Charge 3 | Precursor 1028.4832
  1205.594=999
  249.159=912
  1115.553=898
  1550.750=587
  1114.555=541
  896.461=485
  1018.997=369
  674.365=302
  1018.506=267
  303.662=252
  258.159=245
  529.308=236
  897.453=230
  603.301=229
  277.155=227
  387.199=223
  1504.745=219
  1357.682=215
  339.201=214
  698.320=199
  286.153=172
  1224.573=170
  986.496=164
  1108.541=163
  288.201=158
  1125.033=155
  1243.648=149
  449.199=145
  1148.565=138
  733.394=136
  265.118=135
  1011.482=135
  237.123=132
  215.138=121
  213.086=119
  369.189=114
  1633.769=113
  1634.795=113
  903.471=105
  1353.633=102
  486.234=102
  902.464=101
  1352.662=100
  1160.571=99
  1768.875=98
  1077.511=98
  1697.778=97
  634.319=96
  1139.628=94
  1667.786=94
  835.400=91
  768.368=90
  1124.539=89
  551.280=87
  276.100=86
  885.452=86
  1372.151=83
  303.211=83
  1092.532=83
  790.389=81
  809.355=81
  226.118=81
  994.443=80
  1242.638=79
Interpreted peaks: {"int PD": 213.086, "a2": 249.159, "int QM[+15.9949]": 276.100, "b2": 277.155, "y2": 303.211, "int PLQ": 339.201, "b4": 449.199, "int PLQM[+15.9949]": 486.234, "y4": 529.308, "int PDPLQ": 551.280, "y10^2+": 603.301, "int PDPLQM[+15.9949]": 698.320, "y6": 733.394, "b8": 835.400, "y7": 896.461, "y17-CH4SO^2+": 986.496, "y8": 1011.482, "y17^2+": 1018.506, "y19-CH4SO^2+": 1092.532, "y9": 1108.541, "y19-H2O^2+": 1115.553, "y19^2+": 1124.539, "y19^2+ isotope": 1125.033, "y10": 1205.594, "y11": 1352.662, "y13": 1550.750, "y14": 1697.778}
Proposed peptide: YLGDASVEPDPLQM[+15.9949]PTFPPDYGFPERK selected as M+1
Assignment confidence: tentative
Close rivals: YLGDASVEPDPLQ[+0.9840]M[+15.9949]PTFPPDYGFPERK, doubtful
Protein: NADH dehydrogenase [ubiquinone] 1 beta subcomplex subunit 7 (NDUFB7, P17568); Organism: Homo sapiens

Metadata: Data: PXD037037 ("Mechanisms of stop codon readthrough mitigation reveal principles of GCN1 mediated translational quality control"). The study covers Caenorhabditis elegans and Homo sapiens. Protein cleavage by trypsin. Instrument: Q Exactive HF; fragmentation: HCD.